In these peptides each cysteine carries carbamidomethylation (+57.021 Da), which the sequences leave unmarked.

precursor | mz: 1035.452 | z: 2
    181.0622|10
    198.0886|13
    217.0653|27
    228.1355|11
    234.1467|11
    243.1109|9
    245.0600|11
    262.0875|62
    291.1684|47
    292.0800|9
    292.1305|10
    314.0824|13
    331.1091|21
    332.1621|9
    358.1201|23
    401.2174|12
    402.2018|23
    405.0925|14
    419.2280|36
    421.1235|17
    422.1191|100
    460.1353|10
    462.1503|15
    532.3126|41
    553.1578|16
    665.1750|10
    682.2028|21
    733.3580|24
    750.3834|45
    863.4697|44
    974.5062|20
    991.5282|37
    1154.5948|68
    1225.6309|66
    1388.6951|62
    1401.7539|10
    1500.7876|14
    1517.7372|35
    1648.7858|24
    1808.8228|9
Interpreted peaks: y2 +SK 234.1467 | y3 +G 291.1684 | y4 +Q 419.2280 | y5 +L 532.3126 | y6 +W(+31.99) 750.3834 | y7 +L 863.4697 | y8 +Q 991.5282 | y9 +Y 1154.5948 | y10 +A 1225.6309 | y11 +Y 1388.6951 | y12 +E 1517.7372 | y13 +M 1648.7858 | y14 +C 1808.8228 | b2 +M(+15.99)N 262.0875 | b3 +C 422.1191 | b4 +M 553.1578 | b5 +E 682.2028 | y4-H2O 401.2174 | y4-NH3 402.2018 | y6-NH3 733.3580 | y8-NH3 974.5062 | b2-CH4SO 198.0886 | b2-NH3 245.0600 | b3-CH4SO 358.1201 | b3-NH3 405.0925 | b5-NH3 665.1750 | internal-CM 292.0800 | internal-YQ 292.1305 | internal-LW(+31.99) 332.1621 | internal-CME 421.1235
Sequence: M(+15.99)NCMEYAYQLW(+31.99)LQGSK
Posterior probability: 90%
Mods: oxidation on M1 and dioxidation on W11; Monoisotopic mass: 2068.8693 Da; Intensity explained: 87%; Bond coverage: 13 of 15; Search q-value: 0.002; Observed mass: 2068.889 Da

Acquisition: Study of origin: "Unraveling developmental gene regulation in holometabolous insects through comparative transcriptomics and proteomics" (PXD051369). The analysed material came from Bombyx mori. Experimental condition: material: whole animal; time: egg, freshly laid (white); stage: egg. The protease here was trypsin. Acquisition details: instrument Orbitrap Exploris 480, fragmentation HCD.